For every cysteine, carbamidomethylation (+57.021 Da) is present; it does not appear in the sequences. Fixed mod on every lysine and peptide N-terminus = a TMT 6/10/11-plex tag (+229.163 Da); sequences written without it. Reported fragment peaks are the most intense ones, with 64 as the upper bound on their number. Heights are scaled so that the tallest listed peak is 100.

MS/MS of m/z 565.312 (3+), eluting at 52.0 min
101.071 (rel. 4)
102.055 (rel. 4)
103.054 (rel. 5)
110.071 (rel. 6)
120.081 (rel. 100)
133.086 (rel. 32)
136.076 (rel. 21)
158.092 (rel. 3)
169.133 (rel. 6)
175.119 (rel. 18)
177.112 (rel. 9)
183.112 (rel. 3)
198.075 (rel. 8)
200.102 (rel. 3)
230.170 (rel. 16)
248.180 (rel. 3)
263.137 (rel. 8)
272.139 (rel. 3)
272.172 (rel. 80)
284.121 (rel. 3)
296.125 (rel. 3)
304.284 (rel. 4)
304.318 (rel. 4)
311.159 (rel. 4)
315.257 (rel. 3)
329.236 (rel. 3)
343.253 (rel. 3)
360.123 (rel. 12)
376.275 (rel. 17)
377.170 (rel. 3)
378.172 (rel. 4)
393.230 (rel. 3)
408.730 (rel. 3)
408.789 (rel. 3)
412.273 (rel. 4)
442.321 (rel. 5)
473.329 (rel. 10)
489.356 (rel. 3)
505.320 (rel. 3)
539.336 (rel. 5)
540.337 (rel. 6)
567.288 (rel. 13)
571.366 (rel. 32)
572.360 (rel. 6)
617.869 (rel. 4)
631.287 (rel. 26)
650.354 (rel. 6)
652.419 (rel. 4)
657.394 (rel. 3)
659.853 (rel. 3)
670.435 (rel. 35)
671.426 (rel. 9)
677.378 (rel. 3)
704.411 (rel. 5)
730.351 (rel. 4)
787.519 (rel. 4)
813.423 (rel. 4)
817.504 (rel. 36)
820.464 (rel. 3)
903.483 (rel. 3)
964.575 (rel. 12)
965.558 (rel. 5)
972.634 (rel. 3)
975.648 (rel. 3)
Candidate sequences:
- VLEVFFVPM[Oxidation]DPR, probability 0.99
Mods: oxidation on M9
Calculated mass: 1692.9112 Da
Backbone bonds with an ion: 9 of 11
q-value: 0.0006
Source protein: Ubiquitin carboxyl-terminal hydrolase 11 (Usp11, Q5D006)
Location: 443-454
What each peak is:
  120.081 imm F
  272.172 y2
  817.504 b5
  670.435 b4
  571.366 b3
  631.287 y5
  175.119 y1
  230.170 tag ion
  567.288 y5-CH4SO
  360.123 int. PM[Oxidation]D
  964.575 b6
  442.321 b2
  730.351 y6
  652.419 b4-H2O
  813.423 y7-CH4SO
  102.055 imm E
  329.236 b1
  158.092 y1-NH3

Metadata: The sample was prepared from Rattus norvegicus. The sample: material: adenohypophysis; multiplexed conditions: negative control and GnRH (gonadorelin) treated. The digesting enzyme was trypsin. MS/MS on Q Exactive HF, fragmentation by HCD.